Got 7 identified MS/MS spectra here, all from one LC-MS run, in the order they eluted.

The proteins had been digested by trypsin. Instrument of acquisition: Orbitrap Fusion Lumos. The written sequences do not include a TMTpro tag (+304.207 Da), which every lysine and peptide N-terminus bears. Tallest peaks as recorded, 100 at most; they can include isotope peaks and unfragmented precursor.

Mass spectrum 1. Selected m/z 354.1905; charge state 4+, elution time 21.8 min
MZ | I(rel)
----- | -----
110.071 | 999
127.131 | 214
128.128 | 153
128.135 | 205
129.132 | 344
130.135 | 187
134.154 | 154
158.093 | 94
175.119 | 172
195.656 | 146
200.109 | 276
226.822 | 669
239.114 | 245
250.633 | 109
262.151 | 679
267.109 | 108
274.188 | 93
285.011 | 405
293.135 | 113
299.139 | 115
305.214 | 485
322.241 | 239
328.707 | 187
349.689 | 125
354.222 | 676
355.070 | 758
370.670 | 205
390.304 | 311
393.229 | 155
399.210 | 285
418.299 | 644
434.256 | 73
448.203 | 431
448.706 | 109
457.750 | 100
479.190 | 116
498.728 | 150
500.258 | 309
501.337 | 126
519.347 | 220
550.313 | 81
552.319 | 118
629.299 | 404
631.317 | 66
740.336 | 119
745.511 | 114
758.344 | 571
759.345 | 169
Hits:
1) ITHEETHSR (prob. 99%)
Peak identities: 110.071 [imm(H)], 127.131 [reporter], 128.128 [reporter], 128.135 [reporter], 129.132 [reporter], 130.135 [reporter], 134.154 [reporter], 158.093 [y1-NH3], 175.119 [y1], 200.109 [y3++], 239.114 [internal-TH], 250.633 [y4++], 262.151 [y2], 267.109 [internal-HE], 299.139 [y7+++], 305.214 [tag ion], 328.707 [b3++], 349.689 [p-H2O++++], 370.670 [y6-H2O++], 390.304 [a1], 393.229 [b4++], 399.210 [y3], 418.299 [b1], 448.203 [y7++], 448.706 [y7++ 13C], 457.750 [b5++], 498.728 [y8++], 500.258 [y4], 501.337 [b2-H2O], 519.347 [b2], 629.299 [y5], 740.336 [y6-H2O], 758.344 [y6], 759.345 [y6 13C]

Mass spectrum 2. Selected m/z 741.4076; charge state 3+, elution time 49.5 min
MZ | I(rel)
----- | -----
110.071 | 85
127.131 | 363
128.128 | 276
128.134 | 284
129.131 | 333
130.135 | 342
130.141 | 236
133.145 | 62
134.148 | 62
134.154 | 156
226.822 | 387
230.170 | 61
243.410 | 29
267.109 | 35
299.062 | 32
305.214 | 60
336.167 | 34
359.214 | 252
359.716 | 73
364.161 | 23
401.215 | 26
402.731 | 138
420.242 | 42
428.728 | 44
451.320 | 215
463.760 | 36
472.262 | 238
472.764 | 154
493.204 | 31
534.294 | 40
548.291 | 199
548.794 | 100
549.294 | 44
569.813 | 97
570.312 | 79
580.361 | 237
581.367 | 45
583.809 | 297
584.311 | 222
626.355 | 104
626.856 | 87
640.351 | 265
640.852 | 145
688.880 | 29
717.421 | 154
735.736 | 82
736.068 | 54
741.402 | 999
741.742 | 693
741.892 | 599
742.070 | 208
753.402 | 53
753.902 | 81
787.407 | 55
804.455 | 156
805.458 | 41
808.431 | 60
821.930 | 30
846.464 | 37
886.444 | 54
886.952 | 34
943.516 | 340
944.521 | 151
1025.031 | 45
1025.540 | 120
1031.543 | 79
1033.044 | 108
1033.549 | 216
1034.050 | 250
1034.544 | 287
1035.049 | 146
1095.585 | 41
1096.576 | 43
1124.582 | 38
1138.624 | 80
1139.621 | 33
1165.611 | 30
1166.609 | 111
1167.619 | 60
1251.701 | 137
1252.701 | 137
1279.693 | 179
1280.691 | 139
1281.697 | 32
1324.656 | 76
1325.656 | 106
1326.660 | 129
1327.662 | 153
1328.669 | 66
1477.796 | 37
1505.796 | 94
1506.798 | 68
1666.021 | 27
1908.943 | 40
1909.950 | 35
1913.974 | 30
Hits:
1) DRIDYQALPEHEK (prob. 99%)
Peak identities: 110.071 [imm(H)], 127.131 [reporter], 128.128 [reporter], 128.134 [reporter], 129.131 [reporter], 130.135 [reporter], 130.141 [reporter], 133.145 [reporter], 134.148 [reporter], 134.154 [reporter], 267.109 [internal-EH], 305.214 [tag ion], 359.214 [y3++], 359.716 [y3++ 13C], 364.161 [internal-PEH], 402.731 [b4++], 420.242 [b1], 451.320 [y1], 472.262 [y5++], 472.764 [y5++ 13C], 493.204 [internal-PEHE], 548.291 [b6++], 548.794 [b6++ 13C], 549.294 [b6++ 13C2], 580.361 [y2], 581.367 [y2 13C], 583.809 [b7++], 584.311 [b7++ 13C], 640.351 [b8++], 640.852 [b8++ 13C], 688.880 [b9++], 717.421 [y3], 735.736 [p-NH3+++], 736.068 [p-NH3+++ 13C], 741.402 [p+++], 741.742 [p+++ 13C], 742.070 [p+++ 13C2], 753.402 [b10++], 753.902 [b10++ 13C], 804.455 [b4], 805.458 [b4 13C], 821.930 [b11++], 846.464 [y4], 886.444 [b12++], 886.952 [b12++ 13C], 943.516 [y5], 944.521 [y5 13C], 1095.585 [b6], 1138.624 [a7], 1139.621 [a7 13C], 1166.609 [b7], 1167.619 [b7 13C], 1251.701 [a8], 1252.701 [a8 13C], 1279.693 [b8], 1280.691 [b8 13C], 1281.697 [b8 13C2], 1477.796 [a10], 1505.796 [b10], 1506.798 [b10 13C]

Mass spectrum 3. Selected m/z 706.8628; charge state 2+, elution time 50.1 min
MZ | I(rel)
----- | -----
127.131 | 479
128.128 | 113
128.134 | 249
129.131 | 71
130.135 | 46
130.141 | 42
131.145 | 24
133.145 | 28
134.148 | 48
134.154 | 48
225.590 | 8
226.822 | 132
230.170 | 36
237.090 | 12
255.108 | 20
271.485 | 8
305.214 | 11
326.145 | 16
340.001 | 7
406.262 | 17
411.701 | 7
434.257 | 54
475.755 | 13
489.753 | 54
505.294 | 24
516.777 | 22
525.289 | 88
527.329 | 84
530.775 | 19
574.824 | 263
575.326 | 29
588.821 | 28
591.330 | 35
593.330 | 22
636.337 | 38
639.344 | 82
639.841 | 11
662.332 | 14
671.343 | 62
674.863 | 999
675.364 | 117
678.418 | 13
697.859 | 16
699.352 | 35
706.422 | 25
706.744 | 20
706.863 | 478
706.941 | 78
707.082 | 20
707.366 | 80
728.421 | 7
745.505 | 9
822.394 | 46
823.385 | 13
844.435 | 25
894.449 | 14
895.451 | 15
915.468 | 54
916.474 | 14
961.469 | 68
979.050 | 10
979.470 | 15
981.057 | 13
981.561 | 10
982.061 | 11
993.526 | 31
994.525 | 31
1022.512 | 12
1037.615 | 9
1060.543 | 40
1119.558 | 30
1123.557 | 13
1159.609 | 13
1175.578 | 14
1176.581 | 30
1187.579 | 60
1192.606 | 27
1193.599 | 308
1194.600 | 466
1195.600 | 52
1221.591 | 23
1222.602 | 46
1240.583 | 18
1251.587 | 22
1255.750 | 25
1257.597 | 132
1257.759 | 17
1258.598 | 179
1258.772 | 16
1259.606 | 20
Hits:
1) EAMADRVVM[+15.9949]A (prob. 90%)
Peak identities: 127.131 [reporter], 128.128 [reporter], 128.134 [reporter], 129.131 [reporter], 130.135 [reporter], 130.141 [reporter], 131.145 [reporter], 133.145 [reporter], 134.148 [reporter], 134.154 [reporter], 237.090 [y2], 305.214 [tag ion], 406.262 [a1], 434.257 [b1], 489.753 [b6++], 505.294 [b2], 527.329 [y5-CH4SO], 530.775 [b7-NH3++], 588.821 [b8++], 591.330 [y5], 636.337 [b3], 662.332 [b9++], 674.863 [p-CH4SO++], 675.364 [p-CH4SO++ 13C], 697.859 [p-H2O++], 706.863 [p++], 707.366 [p++ 13C], 822.394 [b5], 844.435 [y8-CH4SO], 915.468 [y9-CH4SO], 916.474 [y9-CH4SO 13C], 961.469 [b6-NH3], 979.470 [y9], 1060.543 [b7-NH3], 1159.609 [b8-NH3]

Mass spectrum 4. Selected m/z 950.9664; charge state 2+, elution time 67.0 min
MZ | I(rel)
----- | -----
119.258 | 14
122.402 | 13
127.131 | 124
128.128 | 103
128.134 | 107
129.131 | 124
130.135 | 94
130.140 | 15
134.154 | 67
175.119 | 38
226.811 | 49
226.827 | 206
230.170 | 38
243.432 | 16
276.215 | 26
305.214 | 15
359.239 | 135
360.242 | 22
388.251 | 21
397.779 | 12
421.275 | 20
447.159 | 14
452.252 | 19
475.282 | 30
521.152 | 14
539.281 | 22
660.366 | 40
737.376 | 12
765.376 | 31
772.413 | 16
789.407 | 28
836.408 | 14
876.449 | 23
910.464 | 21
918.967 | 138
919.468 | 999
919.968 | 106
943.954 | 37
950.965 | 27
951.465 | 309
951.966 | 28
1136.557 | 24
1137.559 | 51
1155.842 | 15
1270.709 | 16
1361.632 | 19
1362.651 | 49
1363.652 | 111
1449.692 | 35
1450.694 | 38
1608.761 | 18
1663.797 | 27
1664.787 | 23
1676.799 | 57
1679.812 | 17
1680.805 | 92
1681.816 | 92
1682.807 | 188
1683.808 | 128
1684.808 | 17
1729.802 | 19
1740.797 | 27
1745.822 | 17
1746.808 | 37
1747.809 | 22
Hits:
1) M[+15.9949]SPEAFEESVDAIR (prob. 90%)
Peak identities: 127.131 [reporter], 128.128 [reporter], 128.134 [reporter], 129.131 [reporter], 130.135 [reporter], 130.140 [reporter], 134.154 [reporter], 175.119 [y1], 305.214 [tag ion], 359.239 [y3], 360.242 [y3 13C], 452.252 [b1], 475.282 [b2-CH4SO], 539.281 [b2], 660.366 [y6], 737.376 [a4], 765.376 [b4], 772.413 [b5-CH4SO], 789.407 [y7], 836.408 [b5], 918.967 [p-CH4SO++], 950.965 [p++], 1136.557 [y10], 1362.651 [y12], 1449.692 [y13], 1450.694 [y13 13C]

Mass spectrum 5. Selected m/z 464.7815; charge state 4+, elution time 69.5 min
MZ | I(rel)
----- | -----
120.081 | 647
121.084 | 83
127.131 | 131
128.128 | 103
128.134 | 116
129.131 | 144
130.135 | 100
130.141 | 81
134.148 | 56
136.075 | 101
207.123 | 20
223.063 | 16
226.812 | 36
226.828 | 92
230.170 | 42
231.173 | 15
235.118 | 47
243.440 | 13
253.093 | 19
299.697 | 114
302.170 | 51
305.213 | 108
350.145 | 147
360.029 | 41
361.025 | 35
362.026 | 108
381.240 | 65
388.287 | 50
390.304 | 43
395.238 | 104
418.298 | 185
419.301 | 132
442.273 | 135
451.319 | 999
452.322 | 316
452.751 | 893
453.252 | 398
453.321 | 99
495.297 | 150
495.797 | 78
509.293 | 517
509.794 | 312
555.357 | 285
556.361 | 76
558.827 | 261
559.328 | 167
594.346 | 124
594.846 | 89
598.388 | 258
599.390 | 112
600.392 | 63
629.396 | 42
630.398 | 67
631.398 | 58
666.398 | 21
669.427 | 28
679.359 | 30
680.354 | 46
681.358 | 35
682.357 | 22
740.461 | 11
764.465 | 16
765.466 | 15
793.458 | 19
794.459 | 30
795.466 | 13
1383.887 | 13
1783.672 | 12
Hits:
1) HLPHDLVAAFK (prob. 99%)
Peak identities: 120.081 [imm(F)], 121.084 [imm(F) 13C], 127.131 [reporter], 128.128 [reporter], 128.134 [reporter], 129.131 [reporter], 130.135 [reporter], 130.141 [reporter], 134.148 [reporter], 207.123 [internal-PH-CO], 235.118 [internal-PH], 253.093 [internal-HD], 299.697 [y2++], 302.170 [b5+++], 305.213 [tag ion], 350.145 [internal-PHD], 395.238 [b4++], 442.273 [b1], 451.319 [y1], 452.322 [y1 13C], 452.751 [b5++], 453.252 [b5++ 13C], 509.293 [b6++], 509.794 [b6++ 13C], 555.357 [b2], 556.361 [b2 13C], 558.827 [b7++], 559.328 [b7++ 13C], 594.346 [b8++], 594.846 [b8++ 13C], 598.388 [y2], 599.390 [y2 13C], 600.392 [y2 13C2], 669.427 [y3], 740.461 [y4]

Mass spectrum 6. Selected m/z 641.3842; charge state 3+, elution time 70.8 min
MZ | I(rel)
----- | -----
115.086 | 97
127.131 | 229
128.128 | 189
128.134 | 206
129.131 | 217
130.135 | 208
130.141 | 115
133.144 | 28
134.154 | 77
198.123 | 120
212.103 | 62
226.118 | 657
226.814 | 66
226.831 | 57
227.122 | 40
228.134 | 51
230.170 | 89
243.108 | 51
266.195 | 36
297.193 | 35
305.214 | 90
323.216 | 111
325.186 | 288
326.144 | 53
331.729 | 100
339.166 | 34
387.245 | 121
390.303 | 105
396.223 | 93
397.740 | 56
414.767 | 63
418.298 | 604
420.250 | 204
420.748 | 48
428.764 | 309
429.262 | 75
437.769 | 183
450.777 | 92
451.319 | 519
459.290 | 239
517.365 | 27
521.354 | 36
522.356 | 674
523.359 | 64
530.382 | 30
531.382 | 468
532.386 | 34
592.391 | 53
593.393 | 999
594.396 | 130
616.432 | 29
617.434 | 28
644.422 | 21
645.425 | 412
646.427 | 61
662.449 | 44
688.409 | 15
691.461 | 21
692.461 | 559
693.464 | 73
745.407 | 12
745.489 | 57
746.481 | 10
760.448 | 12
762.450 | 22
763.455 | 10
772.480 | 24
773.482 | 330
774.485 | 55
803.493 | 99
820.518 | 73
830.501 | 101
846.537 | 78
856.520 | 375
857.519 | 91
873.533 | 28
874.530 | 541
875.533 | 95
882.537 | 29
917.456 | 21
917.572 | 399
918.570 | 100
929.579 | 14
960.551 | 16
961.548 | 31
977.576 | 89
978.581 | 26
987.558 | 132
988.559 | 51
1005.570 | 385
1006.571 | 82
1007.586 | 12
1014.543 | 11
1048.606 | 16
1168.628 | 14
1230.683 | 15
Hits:
1) ILNQTMPQVAAK (prob. 99%)
Peak identities: 127.131 [reporter], 128.128 [reporter], 128.134 [reporter], 129.131 [reporter], 130.135 [reporter], 130.141 [reporter], 133.144 [reporter], 134.154 [reporter], 198.123 [internal-PQ-CO], 226.118 [internal-PQ], 227.122 [internal-PQ 13C], 228.134 [internal-LN], 243.108 [internal-NQ], 305.214 [tag ion], 325.186 [internal-PQV], 390.303 [a1], 396.223 [internal-PQVA], 418.298 [b1], 450.777 [y6-NH3++], 451.319 [y1], 459.290 [y6++], 522.356 [y2], 523.359 [y2 13C], 531.382 [b2], 532.386 [b2 13C], 593.393 [y3], 594.396 [y3 13C], 645.425 [b3], 646.427 [b3 13C], 692.461 [y4], 693.464 [y4 13C], 745.489 [a4], 773.482 [b4], 774.485 [b4 13C], 803.493 [y5-NH3], 820.518 [y5], 846.537 [a5], 856.520 [b5-H2O], 857.519 [b5-H2O 13C], 874.530 [b5], 875.533 [b5 13C], 917.572 [y6], 918.570 [y6 13C], 977.576 [a6], 978.581 [a6 13C], 987.558 [b6-H2O], 988.559 [b6-H2O 13C], 1005.570 [b6], 1006.571 [b6 13C], 1048.606 [y7], 1230.683 [b8]

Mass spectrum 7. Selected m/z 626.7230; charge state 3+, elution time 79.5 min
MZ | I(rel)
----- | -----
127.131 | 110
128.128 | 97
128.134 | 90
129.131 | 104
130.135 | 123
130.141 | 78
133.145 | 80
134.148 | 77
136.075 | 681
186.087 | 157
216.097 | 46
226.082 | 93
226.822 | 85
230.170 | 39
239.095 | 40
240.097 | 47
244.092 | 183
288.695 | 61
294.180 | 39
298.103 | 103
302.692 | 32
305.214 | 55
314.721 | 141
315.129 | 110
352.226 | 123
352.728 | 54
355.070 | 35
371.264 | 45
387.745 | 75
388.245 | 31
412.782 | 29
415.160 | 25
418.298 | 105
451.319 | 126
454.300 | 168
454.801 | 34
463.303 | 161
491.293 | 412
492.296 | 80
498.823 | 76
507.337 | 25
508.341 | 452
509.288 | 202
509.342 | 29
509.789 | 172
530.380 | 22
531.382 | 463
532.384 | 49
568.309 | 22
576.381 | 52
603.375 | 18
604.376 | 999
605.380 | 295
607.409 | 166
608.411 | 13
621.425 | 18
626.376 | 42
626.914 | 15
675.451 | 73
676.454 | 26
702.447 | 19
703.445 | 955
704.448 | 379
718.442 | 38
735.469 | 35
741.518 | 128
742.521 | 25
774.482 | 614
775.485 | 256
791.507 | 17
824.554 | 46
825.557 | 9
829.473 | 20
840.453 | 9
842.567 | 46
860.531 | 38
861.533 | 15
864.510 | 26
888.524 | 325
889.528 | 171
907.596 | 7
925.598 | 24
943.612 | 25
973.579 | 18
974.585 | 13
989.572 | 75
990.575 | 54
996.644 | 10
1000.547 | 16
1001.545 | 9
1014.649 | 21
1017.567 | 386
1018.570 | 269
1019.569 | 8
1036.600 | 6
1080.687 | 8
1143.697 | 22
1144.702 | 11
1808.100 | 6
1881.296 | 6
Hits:
1) LIPLTTAEQVGK (prob. 99%)
Peak identities: 127.131 [reporter], 128.128 [reporter], 128.134 [reporter], 129.131 [reporter], 130.135 [reporter], 130.141 [reporter], 133.145 [reporter], 134.148 [reporter], 305.214 [tag ion], 418.298 [b1], 451.319 [y1], 508.341 [y2], 509.342 [y2 13C], 531.382 [b2], 532.384 [b2 13C], 607.409 [y3], 608.411 [y3 13C], 718.442 [y4-NH3], 735.469 [y4], 741.518 [b4], 742.521 [b4 13C], 824.554 [b5-H2O], 825.557 [b5-H2O 13C], 842.567 [b5], 864.510 [y5], 925.598 [b6-H2O], 943.612 [b6], 996.644 [b7-H2O], 1014.649 [b7], 1036.600 [y7], 1143.697 [b8], 1144.702 [b8 13C]